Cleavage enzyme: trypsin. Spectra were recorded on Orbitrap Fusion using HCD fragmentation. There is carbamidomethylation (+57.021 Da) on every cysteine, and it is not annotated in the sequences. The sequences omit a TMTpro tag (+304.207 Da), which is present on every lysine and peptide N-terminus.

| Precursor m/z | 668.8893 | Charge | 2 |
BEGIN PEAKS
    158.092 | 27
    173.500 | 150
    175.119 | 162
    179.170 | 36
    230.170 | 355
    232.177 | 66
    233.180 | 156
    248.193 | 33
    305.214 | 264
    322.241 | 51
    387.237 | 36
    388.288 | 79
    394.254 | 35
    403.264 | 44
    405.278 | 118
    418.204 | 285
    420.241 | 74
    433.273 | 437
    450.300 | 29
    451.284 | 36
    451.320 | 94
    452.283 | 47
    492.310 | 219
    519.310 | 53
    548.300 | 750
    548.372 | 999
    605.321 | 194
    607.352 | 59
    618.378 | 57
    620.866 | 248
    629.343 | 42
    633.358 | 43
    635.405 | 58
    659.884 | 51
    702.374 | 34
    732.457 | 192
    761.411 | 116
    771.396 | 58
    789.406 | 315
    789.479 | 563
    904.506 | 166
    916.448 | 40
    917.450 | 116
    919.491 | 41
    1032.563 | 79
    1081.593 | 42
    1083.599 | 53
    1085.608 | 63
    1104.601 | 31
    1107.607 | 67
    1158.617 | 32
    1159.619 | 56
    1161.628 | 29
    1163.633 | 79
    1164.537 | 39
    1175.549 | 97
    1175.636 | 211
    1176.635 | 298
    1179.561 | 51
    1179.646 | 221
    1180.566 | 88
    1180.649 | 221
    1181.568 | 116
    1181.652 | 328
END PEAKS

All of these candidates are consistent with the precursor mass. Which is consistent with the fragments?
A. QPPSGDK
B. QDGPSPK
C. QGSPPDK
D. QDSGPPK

Option: B; peptide: QDGPSPK. Match counts for b and y ions: 3 for A, 11 for B, 3 for C and 7 for D.

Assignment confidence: 99%
Marked peaks: y1 +K = 451.320, y2 +P = 548.372, y3 +S = 635.405, y4 +P = 732.457, y5 +G = 789.479, y6 +D = 904.506, b1 +Q = 433.273, b2 +D = 548.300, b3 +G = 605.321, b4 +P = 702.374, b5 +S = 789.406, y3-NH3 = 618.378, b5-H2O = 771.396, a1 = 405.278, a5 = 761.411, parent-H2O++ = 659.884, tag ion = 305.214